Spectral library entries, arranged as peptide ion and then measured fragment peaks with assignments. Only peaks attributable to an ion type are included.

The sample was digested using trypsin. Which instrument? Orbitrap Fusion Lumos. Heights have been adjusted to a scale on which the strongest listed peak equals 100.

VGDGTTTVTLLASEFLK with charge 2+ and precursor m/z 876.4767
Mz 1021.591 Int 100 y9+, Mz 694.373 Int 49 y6+, Mz 1221.702 Int 45 y11+, Mz 1120.660 Int 39 y10+
Mz 1322.755 Int 39 y12+, Mz 807.460 Int 37 y7+, Mz 623.340 Int 36 y5+, Mz 920.544 Int 35 y8+
Mz 407.266 Int 23 y3+, Mz 147.113 Int 22 y1+, Mz 157.097 Int 22 b2+, Mz 412.183 Int 17 b5-H2O+
Mz 260.196 Int 17 y2+, Mz 183.112 Int 16 internal TV-H2O, Mz 201.123 Int 14 internal TV, Mz 261.158 Int 14 internal FL
Mz 272.125 Int 13 b3+, Mz 536.307 Int 13 y4+, Mz 329.144 Int 13 b4+, Mz 614.283 Int 12 b7-H2O+
Mz 215.139 Int 11 internal TL, Mz 187.144 Int 9 internal TL-CO, Mz 364.151 Int 9 internal SEF
Confidence: 0.99

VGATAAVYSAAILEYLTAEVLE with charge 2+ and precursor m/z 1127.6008
Mz 471.254 Int 100 b6+, Mz 962.495 Int 94 b11+, Mz 1075.578 Int 89 b12+, Mz 453.245 Int 73 b6-H2O+
Mz 302.134 Int 61 internal TAE, Mz 173.092 Int 61 internal AT, Mz 570.323 Int 58 b7+, Mz 1317.694 Int 55 b14+
Mz 261.144 Int 51 y2+, Mz 201.086 Int 41 internal AE, Mz 243.133 Int 36 y2-H2O+, Mz 891.454 Int 35 b10+
Mz 733.392 Int 34 b8+, Mz 382.208 Int 32 b5-H2O+, Mz 406.196 Int 32 internal LEY, Mz 185.164 Int 31 internal VL-CO
Mz 213.159 Int 30 internal VL, Mz 400.218 Int 30 b5+, Mz 300.156 Int 29 internal AEV, Mz 552.315 Int 29 b7-H2O+
Mz 343.198 Int 28 internal TAAV, Mz 228.135 Int 27 b3+, Mz 311.171 Int 26 b4-H2O+, Mz 443.261 Int 25 a6+
Mz 944.480 Int 25 b11-H2O+, Mz 873.453 Int 25 b10-H2O+, Mz 1057.568 Int 24 b12-H2O+, Mz 249.158 Int 23 internal YL-CO
Mz 197.128 Int 22 internal LT-H2O, Mz 1188.657 Int 22 b13+, Mz 215.139 Int 22 internal LT, Mz 802.410 Int 22 b9-H2O+
Mz 820.415 Int 22 b9+, Mz 715.382 Int 21 b8-H2O+, Mz 415.218 Int 19 internal LTAE, Mz 342.204 Int 19 y3-H2O+
Mz 229.117 Int 17 internal EV, Mz 329.181 Int 17 b4+, Mz 277.154 Int 17 internal YL
Confidence: 0.99

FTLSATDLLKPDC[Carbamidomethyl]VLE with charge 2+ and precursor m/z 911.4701
Mz 860.418 Int 100 y7+, Mz 231.113 Int 99 b2-H2O+, Mz 732.327 Int 93 y6+, Mz 472.186 Int 88 internal PDC[Carbamidomethyl]V
Mz 249.124 Int 88 b2+, Mz 373.119 Int 69 internal PDC[Carbamidomethyl], Mz 221.129 Int 67 a2+, Mz 1302.662 Int 54 y11+
Mz 344.198 Int 41 b3-H2O+, Mz 1201.606 Int 40 y10+, Mz 330.167 Int 40 internal TDL, Mz 261.147 Int 38 y2+
Mz 601.309 Int 37 y10++, Mz 973.497 Int 36 y8+, Mz 944.525 Int 33 b9-H2O+, Mz 1444.723 Int 31 b13-H2O+
Mz 342.205 Int 30 y3-H2O+, Mz 1373.707 Int 29 y12+, Mz 501.209 Int 28 internal KPDC[Carbamidomethyl], Mz 502.271 Int 27 b5-H2O+
Mz 148.061 Int 26 y1+
Confidence: 0.99

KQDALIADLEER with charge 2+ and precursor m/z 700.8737
Mz 1144.584 Int 100 y10+, Mz 845.436 Int 68 y7+, Mz 732.352 Int 58 y6+, Mz 1029.557 Int 51 y9+
Mz 1272.642 Int 49 y11+, Mz 546.289 Int 44 y4+, Mz 958.519 Int 41 y8+, Mz 175.119 Int 29 y1+
Mz 304.162 Int 24 y2+, Mz 1255.616 Int 21 y11-NH3+, Mz 240.134 Int 18 b2-NH3+, Mz 661.315 Int 14 y5+
Mz 239.150 Int 13 b2-H2O+, Mz 556.307 Int 12 b5+, Mz 372.187 Int 11 b3+, Mz 692.361 Int 10 prec-NH3++
Mz 257.161 Int 10 b2+, Mz 669.387 Int 9 b6+, Mz 244.093 Int 9 internal QD, Mz 199.180 Int 9 internal LI-CO
Mz 315.130 Int 8 internal QDA, Mz 1254.630 Int 8 y11-H2O+, Mz 855.451 Int 7 b8+, Mz 300.155 Int 7 internal DAL
Mz 426.198 Int 7 b4-NH3+, Mz 528.315 Int 7 a5+, Mz 227.175 Int 6 internal LI, Mz 443.224 Int 5 b4+
Mz 216.098 Int 5 internal QD-CO
Confidence: 0.99

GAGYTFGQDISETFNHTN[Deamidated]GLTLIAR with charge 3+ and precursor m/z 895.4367
Mz 743.477 Int 100 y7+, Mz 959.553 Int 67 y9+, Mz 175.119 Int 48 y1+, Mz 1118.557 Int 46 y20++ 13C
Mz 858.503 Int 44 y8+, Mz 1045.021 Int 44 y19++ 13C, Mz 1096.616 Int 43 y10+, Mz 321.157 Int 36 a4+
Mz 186.087 Int 35 b3+, Mz 837.925 Int 31 y15++, Mz 301.116 Int 30 internal GQD, Mz 1044.521 Int 29 y19++
Mz 1674.841 Int 29 y15+, Mz 221.128 Int 29 internal TF-CO, Mz 201.124 Int 28 internal IS, Mz 215.139 Int 27 internal LT
Mz 1118.061 Int 27 y20++, Mz 1357.722 Int 25 y12+, Mz 249.124 Int 25 internal TF, Mz 197.129 Int 25 internal LT-H2O
Mz 951.982 Int 24 y17++, Mz 246.157 Int 23 y2+, Mz 304.128 Int 20 internal GYT-H2O, Mz 322.141 Int 19 internal GYT
Mz 1109.547 Int 19 y20-NH3++, Mz 729.893 Int 18 y13++, Mz 573.369 Int 18 y5+, Mz 448.184 Int 17 internal FGQD
Mz 217.083 Int 16 internal SE, Mz 1036.002 Int 15 y19-NH3++, Mz 205.097 Int 13 internal FG, Mz 349.152 Int 12 b4+
Mz 173.128 Int 11 internal IS-CO
Confidence: 0.99